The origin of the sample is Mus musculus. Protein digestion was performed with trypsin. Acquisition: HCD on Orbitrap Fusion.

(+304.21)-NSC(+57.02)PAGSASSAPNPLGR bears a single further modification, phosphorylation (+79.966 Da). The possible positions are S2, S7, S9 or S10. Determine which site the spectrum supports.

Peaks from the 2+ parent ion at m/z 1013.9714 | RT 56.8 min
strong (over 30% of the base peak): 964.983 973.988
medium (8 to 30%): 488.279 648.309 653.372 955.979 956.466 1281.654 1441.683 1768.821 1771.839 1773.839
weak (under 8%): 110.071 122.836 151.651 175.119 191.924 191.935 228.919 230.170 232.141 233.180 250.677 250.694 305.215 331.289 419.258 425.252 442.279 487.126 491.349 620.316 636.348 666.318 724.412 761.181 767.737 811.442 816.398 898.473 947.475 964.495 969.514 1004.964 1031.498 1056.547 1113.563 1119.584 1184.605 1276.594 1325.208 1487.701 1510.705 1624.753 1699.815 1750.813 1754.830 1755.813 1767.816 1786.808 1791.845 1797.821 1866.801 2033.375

The peptide is (+304.21)-NS(+79.97)C(+57.02)PAGSASSAPNPLGR, with the modification on S2. y12 at 1113.563, y14 at 1281.654 and y15 at 1441.683 will fit S2 but will not fit S7. The ion evidence from y12 at 1113.563, y14 at 1281.654 and y15 at 1441.683 matches a modified S2 and not a modification on S9. S2 accounts for y12 at 1113.563, y14 at 1281.654 and y15 at 1441.683, which S10 cannot do.

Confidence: 99%
Ion assignments: precursor-H3PO4^2 964.983; y14 1281.654; b2-H3PO4 488.279; y6 653.372; y15 1441.683; b3-H3PO4 648.309; b1 419.258; y4 442.279; y7 724.412; y12 1113.563; y16-H3PO4 1510.705; precursor-H2O^2 1004.964; tag ion 305.215; y1 175.119; b11-H3PO4 1276.594; y10 969.514; y4-NH3 425.252; y13 1184.605; y2 232.141; y11 1056.547; b16-H3PO4 1754.830; b13-H3PO4 1487.701; y6-NH3 636.348; y8 811.442; y9 898.473; b8-H3PO4 1031.498; b5-H3PO4 816.398